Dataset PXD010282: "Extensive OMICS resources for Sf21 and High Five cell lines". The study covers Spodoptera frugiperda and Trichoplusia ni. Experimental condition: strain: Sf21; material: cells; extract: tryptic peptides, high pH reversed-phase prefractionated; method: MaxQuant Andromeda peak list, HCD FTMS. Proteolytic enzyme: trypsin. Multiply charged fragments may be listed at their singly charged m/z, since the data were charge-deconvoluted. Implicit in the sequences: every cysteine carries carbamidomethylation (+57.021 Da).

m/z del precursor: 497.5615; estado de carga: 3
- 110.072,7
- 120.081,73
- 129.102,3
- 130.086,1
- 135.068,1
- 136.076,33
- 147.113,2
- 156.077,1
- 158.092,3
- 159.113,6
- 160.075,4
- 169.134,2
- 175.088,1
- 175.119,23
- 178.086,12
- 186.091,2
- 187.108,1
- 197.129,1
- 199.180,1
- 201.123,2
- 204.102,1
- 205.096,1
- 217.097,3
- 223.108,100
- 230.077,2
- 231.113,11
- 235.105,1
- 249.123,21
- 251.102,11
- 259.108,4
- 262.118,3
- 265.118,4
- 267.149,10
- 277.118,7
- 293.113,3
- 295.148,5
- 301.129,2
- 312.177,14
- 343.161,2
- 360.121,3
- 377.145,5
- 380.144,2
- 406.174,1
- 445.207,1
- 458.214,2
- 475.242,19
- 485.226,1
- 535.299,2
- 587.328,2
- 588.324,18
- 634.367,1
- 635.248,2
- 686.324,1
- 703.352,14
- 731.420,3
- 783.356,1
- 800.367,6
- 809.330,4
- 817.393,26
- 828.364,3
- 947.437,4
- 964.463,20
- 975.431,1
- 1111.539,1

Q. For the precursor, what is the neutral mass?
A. Take the m/z, subtract 1.00728, multiply what remains by 3, and you get 1489.663 Da.

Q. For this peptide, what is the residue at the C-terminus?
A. The residue is arginine (R).

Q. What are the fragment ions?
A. imm H 110.072; imm F 120.081; imm Y 136.076; y1-NH3 158.092; y1 175.119; a2 223.108; internal ND 230.077; internal EF-CO 249.123; b2 251.102; internal EF-H2O 259.108; internal FN 262.118; internal YE-CO 265.118; internal EF 277.118; internal YE 293.113; y2-NH3 295.148; internal YH 301.129; y2 312.177; internal NDL 343.161; internal FND 377.145; b3 380.144; y3-NH3 458.214; y3 475.242; y4 588.324; y5-NH3 686.324; y5 703.352; y6-NH3 800.367; y6 817.393; y7-NH3 947.437; y7 964.463; y8 1111.539

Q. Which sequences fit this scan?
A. SYEFFNDLYHR [near certain, 99%]